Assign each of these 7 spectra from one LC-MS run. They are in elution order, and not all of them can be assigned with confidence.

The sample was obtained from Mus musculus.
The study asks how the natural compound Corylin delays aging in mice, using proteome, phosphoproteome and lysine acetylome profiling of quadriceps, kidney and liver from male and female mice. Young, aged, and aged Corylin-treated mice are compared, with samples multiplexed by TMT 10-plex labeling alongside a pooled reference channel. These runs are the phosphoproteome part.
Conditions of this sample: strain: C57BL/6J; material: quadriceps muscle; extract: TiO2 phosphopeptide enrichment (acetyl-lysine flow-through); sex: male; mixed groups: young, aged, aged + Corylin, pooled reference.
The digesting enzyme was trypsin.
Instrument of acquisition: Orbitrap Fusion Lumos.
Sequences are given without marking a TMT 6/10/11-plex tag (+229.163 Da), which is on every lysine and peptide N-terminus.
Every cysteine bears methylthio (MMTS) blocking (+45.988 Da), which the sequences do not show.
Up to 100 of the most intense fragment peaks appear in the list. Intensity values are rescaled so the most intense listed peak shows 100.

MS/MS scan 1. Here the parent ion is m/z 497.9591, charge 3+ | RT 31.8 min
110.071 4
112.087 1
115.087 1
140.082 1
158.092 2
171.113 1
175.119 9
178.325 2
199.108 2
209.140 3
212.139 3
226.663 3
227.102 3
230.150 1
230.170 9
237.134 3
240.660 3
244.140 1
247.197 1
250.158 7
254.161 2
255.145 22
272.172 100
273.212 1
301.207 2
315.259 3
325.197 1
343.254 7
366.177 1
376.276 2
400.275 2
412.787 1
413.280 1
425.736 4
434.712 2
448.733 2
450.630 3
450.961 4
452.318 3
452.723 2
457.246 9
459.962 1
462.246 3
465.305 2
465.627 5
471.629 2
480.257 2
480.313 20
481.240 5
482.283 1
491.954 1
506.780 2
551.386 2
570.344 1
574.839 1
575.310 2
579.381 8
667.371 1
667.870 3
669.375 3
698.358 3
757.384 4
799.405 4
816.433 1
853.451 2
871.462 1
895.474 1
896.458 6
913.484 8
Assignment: LHVPTSQ(-nh3)VRSR (prob. 65%)
Precursor neutral mass: 1490.855 Da
Ions assigned:
- Imm-H, 110.07
- Imm-R-NH3, 112.09
- y1-NH3, 158.09
- y1, 175.12
- whole tag, 230.17
- b2^2+, 240.66
- y2-H2O, 244.14
- y4-H2O^2+, 250.16
- a1, 315.26
- b1, 343.25
- y8-NH3^2+, 448.73
- a2, 452.32
- y8^2+, 457.25
- b2, 480.31
- precursor-H2O^3+, 491.95
- y9^2+, 506.78
- a3, 551.39
- y10^2+, 575.31
- b3, 579.38
- y6-NH3, 698.36
- y7-NH3, 799.41
- y7, 816.43
- y8-H2O, 895.47
- y8-NH3, 896.46
- y8, 913.48

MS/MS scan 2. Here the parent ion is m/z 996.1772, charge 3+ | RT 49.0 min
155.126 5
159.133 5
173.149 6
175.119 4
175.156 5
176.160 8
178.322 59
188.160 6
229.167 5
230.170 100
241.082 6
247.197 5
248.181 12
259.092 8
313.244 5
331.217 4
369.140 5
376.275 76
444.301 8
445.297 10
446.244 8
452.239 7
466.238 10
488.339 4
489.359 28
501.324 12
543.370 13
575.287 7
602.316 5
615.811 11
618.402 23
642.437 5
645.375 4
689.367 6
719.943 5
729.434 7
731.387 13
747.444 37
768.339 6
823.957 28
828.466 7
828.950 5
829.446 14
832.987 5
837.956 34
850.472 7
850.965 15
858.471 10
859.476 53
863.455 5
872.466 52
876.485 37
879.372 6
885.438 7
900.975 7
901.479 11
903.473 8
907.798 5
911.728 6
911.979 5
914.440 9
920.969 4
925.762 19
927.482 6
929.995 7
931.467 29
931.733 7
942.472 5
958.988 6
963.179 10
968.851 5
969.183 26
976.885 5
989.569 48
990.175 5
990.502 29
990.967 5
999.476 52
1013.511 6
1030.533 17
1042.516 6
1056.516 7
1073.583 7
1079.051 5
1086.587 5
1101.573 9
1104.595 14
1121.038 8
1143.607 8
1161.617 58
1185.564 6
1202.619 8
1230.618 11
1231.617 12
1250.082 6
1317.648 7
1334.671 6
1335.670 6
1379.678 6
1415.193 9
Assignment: SEERAEVAESKCGDLEEELK picked at isotope +2 (prob. 99%)
Explained intensity: 56% | Cleavages seen: 18 of 19 | Precursor neutral mass: 2985.510 Da (M+2 peak)
Ions assigned:
- whole tag, 230.17
- int EE-H2O, 241.08
- int EE, 259.09
- y1, 376.28
- int SK, 445.30
- b2, 446.24
- b6^2+, 466.24
- y2, 489.36
- b3, 575.29
- b9^2+, 615.81
- y3, 618.40
- int AESK, 645.38
- y4-H2O, 729.43
- b4, 731.39
- y4, 747.44
- b11-H2O^2+, 828.95
- b11-NH3^2+, 829.45
- b11^2+, 837.96
- y5-H2O, 858.47
- y5-H2O isotope, 859.48
- y5, 876.49
- a6, 903.47
- b6-NH3, 914.44
- b6, 931.47
- y12^2+, 942.47
- y6, 989.57
- b7-NH3, 1013.51
- b7, 1030.53
- a8, 1073.58
- y7-H2O, 1086.59
- b8, 1101.57
- y7, 1104.60
- y8-H2O, 1143.61
- y8, 1161.62
- a9, 1202.62
- b9, 1230.62
- b9 isotope, 1231.62
- b10, 1317.65
- y19^2+, 1334.67

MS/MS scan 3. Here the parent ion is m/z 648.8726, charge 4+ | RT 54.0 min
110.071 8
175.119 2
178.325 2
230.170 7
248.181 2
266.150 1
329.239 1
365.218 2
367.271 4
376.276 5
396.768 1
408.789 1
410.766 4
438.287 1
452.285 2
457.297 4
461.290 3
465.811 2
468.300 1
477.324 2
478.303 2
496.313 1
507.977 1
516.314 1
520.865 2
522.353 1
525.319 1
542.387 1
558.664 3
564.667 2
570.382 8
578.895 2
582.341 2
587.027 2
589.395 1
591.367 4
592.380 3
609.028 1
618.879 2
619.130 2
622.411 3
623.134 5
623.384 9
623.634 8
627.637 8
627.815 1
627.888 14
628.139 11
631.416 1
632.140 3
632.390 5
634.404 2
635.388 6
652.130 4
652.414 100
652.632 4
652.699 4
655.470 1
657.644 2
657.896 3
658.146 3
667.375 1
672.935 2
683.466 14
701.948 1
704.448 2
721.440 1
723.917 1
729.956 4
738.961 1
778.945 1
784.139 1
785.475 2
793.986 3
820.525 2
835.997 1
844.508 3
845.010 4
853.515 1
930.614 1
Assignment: VQLLHSQNTSLINT(ph)KK picked at isotope +1 (prob. 85%)
Explained intensity: 28% | Cleavages seen: 9 of 15 | Precursor neutral mass: 2591.461 Da (M+1 peak)
Ions assigned:
- Imm-H, 110.07
- whole tag, 230.17
- b1, 329.24
- y2^2+, 367.27
- y1, 376.28
- y3-H3PO4^2+, 408.79
- b5^2+, 410.77
- b2, 457.30
- y4-H3PO4^2+, 465.81
- y5-H3PO4^2+, 522.35
- a3, 542.39
- b3, 570.38
- y6-H3PO4^2+, 578.90
- y6-H2O^2+, 618.88
- y7-H3PO4^2+, 622.41
- y6^2+, 627.89
- a4, 655.47
- y8-H3PO4^2+, 672.94
- b4, 683.47
- y9-H3PO4^2+, 729.96
- y9^2+, 778.95
- y10-H3PO4^2+, 793.99
- b5, 820.53
- y4-H3PO4, 930.61

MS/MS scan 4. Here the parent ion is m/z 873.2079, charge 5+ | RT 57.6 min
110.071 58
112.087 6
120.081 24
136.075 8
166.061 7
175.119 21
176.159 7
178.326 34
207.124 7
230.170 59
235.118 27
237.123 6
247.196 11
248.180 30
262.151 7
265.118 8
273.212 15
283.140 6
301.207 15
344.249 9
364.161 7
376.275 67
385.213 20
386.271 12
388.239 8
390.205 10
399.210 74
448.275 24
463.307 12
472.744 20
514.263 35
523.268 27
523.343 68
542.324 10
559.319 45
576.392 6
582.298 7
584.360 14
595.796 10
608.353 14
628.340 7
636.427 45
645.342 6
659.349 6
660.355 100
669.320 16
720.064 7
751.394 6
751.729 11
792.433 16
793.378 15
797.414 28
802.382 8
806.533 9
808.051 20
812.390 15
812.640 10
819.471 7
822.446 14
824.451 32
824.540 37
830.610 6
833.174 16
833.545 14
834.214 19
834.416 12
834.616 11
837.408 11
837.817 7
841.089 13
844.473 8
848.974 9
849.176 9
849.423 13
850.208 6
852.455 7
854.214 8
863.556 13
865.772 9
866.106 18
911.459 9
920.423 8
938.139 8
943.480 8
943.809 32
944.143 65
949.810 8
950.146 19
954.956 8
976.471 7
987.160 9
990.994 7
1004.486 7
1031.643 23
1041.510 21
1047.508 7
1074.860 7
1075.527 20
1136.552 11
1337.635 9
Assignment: AFPDHFTYEPHEVDATQGYRYPRPAS(ph)VPPS(ph)PSLSR picked at isotope +1 (prob. 30%); AFPDHFTYEPHEVDATQGY(ph)RYPRPASVPPS(ph)PSLSR picked at isotope +1 (prob. 25%); AFPDHFTYEPHEVDATQGYRY(ph)PRPASVPPS(ph)PSLSR picked at isotope +1 (prob. 25%); AFPDHFTYEPHEVDAT(ph)QGYRYPRPASVPPS(ph)PSLSR picked at isotope +1 (prob. 10%)
Precursor neutral mass: 4361.003 Da (M+1 peak)
Ions assigned under the best match:
- Imm-H, 110.07
- Imm-R-NH3, 112.09
- Imm-F, 120.08
- Imm-Y, 136.08
- y1, 175.12
- whole tag, 230.17
- y2, 262.15
- a1, 273.21
- b1, 301.21
- int EPH, 364.16
- b5-H2O^2+, 390.21
- b5^2+, 399.21
- b2, 448.28
- b6^2+, 472.74
- b7-H2O^2+, 514.26
- b7^2+, 523.27
- y5, 559.32
- b8-H2O^2+, 595.80
- y6-H3PO4, 628.34
- b4, 660.36
- b9^2+, 669.32
- b5, 797.41
- y8-H3PO4, 822.45
- y8, 920.42
- b9, 1337.64

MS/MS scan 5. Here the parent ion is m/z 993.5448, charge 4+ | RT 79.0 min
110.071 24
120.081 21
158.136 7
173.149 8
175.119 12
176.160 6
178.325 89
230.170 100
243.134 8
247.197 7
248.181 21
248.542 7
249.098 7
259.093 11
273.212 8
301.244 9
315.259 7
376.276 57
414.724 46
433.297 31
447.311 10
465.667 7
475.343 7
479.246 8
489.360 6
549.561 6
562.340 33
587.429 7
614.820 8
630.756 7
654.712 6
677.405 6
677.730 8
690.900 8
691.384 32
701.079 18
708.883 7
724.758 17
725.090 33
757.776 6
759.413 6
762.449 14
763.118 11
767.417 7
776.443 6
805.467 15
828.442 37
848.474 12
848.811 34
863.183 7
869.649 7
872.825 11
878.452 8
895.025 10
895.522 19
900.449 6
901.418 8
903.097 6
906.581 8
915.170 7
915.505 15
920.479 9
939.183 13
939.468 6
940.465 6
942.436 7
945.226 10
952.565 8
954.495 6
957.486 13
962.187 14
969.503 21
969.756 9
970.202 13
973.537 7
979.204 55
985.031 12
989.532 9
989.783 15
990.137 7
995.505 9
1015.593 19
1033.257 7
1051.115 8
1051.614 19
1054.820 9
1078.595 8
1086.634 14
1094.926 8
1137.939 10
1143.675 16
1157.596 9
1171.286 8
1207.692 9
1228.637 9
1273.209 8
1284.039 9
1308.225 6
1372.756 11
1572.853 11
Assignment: KQIEQ(deam)EKSELQAALEEAEASLEHEEGK (prob. 55%); KQ(deam)IEQEKSELQAALEEAEASLEHEEGK (prob. 35%); KQIEQEKSELQ(deam)AALEEAEASLEHEEGK (prob. 5%)
Precursor neutral mass: 3970.150 Da
Ions assigned under the best match:
- Imm-H, 110.07
- whole tag, 230.17
- y1, 376.28
- y5^2+, 414.72
- y2, 433.30
- y6^2+, 479.25
- y3, 562.34
- b1, 587.43
- y9^2+, 614.82
- y4, 691.38
- b12^3+, 701.08
- b13^3+, 724.76
- b13^3+ isotope, 725.09
- b14^3+, 762.45
- b15^3+, 805.47
- y5, 828.44
- b16^3+, 848.47
- b16^3+ isotope, 848.81
- b9^2+, 895.03
- b9^2+ isotope, 895.52
- y14^2+, 900.45
- b18^3+, 915.17
- b18^3+ isotope, 915.51
- y6-H2O, 939.47
- y6-NH3, 940.47
- y6, 957.49
- b11^2+, 1015.59
- b12^2+, 1051.12
- b12^2+ isotope, 1051.61
- b13^2+, 1086.63
- y8, 1157.60
- b15^2+, 1207.69
- y9, 1228.64

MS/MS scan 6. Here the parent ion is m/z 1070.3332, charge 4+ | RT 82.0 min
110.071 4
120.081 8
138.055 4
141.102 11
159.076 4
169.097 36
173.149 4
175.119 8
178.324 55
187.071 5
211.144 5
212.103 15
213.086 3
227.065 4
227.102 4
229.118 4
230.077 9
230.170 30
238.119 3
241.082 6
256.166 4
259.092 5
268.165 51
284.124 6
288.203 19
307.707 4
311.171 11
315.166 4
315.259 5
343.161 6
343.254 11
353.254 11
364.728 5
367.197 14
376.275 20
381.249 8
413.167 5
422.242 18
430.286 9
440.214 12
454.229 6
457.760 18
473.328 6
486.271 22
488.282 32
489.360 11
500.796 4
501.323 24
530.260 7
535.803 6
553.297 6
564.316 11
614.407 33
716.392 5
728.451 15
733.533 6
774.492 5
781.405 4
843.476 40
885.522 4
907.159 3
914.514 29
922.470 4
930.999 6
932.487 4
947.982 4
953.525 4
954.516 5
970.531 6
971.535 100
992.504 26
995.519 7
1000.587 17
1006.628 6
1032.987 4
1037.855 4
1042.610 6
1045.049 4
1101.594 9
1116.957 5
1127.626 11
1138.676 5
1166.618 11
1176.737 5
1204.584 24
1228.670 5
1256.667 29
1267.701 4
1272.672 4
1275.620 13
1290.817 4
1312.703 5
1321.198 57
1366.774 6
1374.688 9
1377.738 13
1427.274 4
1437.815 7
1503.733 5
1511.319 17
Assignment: ISAINDAGVGEPAVIPNVEIVEKEVAPDFELDAELR picked at isotope +1 (prob. 99%)
Explained intensity: 68% | Cleavages seen: 27 of 35 | Precursor neutral mass: 4277.304 Da (M+1 peak)
Ions assigned:
- Imm-F, 120.08
- int PA-CO, 141.10
- int SA, 159.08
- int PA, 169.10
- y1, 175.12
- int DA, 187.07
- int IP, 211.14
- int PN, 212.10
- int PD, 213.09
- int EP, 227.10
- int VE, 229.12
- int ND, 230.08
- whole tag, 230.17
- int PAV, 268.17
- int GEP, 284.12
- y2, 288.20
- int PNV, 311.17
- a1, 315.26
- int IND, 343.16
- b1, 343.25
- int PAVI, 381.25
- b2, 430.29
- int PNVE, 440.21
- a3, 473.33
- y4, 488.28
- b3, 501.32
- int PNVEI, 553.30
- b4, 614.41
- y6, 716.39
- b5, 728.45
- b6, 843.48
- b7, 914.51
- y14^2+, 931.00
- b8-H2O, 953.53
- b8-NH3, 954.52
- b8, 971.54
- y8, 992.50
- y15^2+, 995.52
- y16^2+, 1045.05
- y17^2+, 1101.59
- b10, 1127.63
- y10, 1204.58
- a11, 1228.67
- b11, 1256.67
- y20^2+, 1272.67
- y11, 1275.62
- y21^2+, 1321.20
- y12, 1374.69
- y22^2+, 1377.74
- y23^2+, 1427.27
- y13, 1503.73
- y25^2+, 1511.32

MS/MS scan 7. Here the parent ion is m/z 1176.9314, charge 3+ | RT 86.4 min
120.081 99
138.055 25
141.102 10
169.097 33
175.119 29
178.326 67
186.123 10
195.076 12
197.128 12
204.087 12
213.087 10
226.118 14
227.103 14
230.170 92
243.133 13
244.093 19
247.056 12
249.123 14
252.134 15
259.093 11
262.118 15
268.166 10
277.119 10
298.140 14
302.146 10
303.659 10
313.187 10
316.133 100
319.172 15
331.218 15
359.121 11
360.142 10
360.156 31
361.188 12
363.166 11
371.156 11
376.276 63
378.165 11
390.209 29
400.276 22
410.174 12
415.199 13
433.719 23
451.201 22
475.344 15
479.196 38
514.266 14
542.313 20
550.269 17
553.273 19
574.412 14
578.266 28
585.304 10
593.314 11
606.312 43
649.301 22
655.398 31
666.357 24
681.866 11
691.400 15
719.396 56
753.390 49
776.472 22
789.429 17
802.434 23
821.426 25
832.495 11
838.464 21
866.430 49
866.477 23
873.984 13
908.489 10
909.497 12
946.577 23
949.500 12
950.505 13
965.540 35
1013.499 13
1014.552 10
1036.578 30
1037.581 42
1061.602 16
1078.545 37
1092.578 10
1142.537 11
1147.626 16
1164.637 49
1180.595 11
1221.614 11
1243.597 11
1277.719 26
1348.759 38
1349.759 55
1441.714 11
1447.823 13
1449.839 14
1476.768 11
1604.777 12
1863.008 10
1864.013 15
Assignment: M(diox)TQIMFETFNVPAM(ox)YVAIQAVLSLYASGR (prob. 55%); MTQIM(diox)FETFNVPAM(ox)YVAIQAVLSLYASGR (prob. 35%)
Precursor neutral mass: 3527.772 Da
Ions assigned under the best match:
- Imm-F, 120.08
- y1, 175.12
- whole tag, 230.17
- int VPA, 268.17
- y3-NH3, 302.15
- int AIQ, 313.19
- int PAM(ox), 316.13
- y3, 319.17
- int FET-H2O, 360.16
- int FNV, 361.19
- int TFN, 363.17
- int FET, 378.17
- y4, 390.21
- int M(ox)YV, 410.17
- int VPAM(ox), 415.20
- int PAM(ox)Y, 479.20
- y5, 553.27
- int PAM(ox)YV, 578.27
- int PAM(ox)YVA, 649.30
- y6, 666.36
- y7, 753.39
- b5, 866.43
- y8, 866.48
- y9, 965.54
- b6, 1013.50
- y10, 1036.58
- b7, 1142.54
- y11, 1164.64
- b8, 1243.60
- y12, 1277.72
- y13, 1348.76
- y13 isotope, 1349.76
- y14, 1447.82